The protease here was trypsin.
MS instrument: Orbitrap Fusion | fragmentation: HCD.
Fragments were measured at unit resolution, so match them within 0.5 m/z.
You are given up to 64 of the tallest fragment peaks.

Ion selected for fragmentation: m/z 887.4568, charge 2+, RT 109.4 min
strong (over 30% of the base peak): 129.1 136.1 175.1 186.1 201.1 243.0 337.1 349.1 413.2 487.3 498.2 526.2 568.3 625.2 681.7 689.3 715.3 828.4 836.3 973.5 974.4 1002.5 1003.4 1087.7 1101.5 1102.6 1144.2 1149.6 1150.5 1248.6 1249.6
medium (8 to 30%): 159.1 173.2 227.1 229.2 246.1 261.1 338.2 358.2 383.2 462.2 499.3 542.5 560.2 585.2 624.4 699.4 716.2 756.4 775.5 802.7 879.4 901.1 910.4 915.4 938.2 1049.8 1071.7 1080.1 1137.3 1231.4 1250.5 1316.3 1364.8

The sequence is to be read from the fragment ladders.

With a charge of 2+, the precursor at m/z 887.4568 amounts to 1772.899 Da as a neutral molecule.

Reading the y ions from the C-terminus, with water plus a proton (19.018) as the start:
y1 175.1: +156.1 = R
y3 349.1: +174.0 = a gap that may be A + C, or S + S (this step gives no order)
y4 462.2: +113.1 = L/I
y6 689.3: +227.1 = a gap that may be A + R, or K/Q + V, or L/I + N (this step gives no order)
y7 836.3: +147.0 = F
y8 973.5: +137.2 = H
y9 1101.5: +128.0 = K/Q
y10 1248.6: +147.1 = F
Between the last y ion and the whole peptide (MH+): 525.3 = unidentified residues

Start at 1.007 (a proton) and follow the b series from the N-terminus:
b(n) 413.2: +412.2 = unidentified residues
b(n) 526.2: +113.0 = L/I

That gives {412.2}LF(K/Q)HF{227.1}L{174.0}R; these steps do not settle the rest. Read L as L or I.

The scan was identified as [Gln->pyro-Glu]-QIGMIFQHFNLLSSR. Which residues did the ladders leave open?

The gap of 412.2 is [Gln->pyro-Glu]-QIGM, calculated 412.178.
The gap of 227.1 is NL, calculated 227.127.
The gap of 174.0 is SS, calculated 174.064.
The peptide's calculated mass is 1772.903 Da.

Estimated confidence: 0.99
Peak labels: 175.1 is y1; 349.1 is y3; 462.2 is y4; 689.3 is y6; 836.3 is y7; 973.5 is y8; 487.3 is y8++; 1101.5 is y9; 1248.6 is y10; 775.5 is y13++; 413.2 is b4; 526.2 is b5; 498.2 is a5; 910.4 is a8; 879.4 is p-NH3++; 974.4 is y8 13C; 1102.6 is y9 13C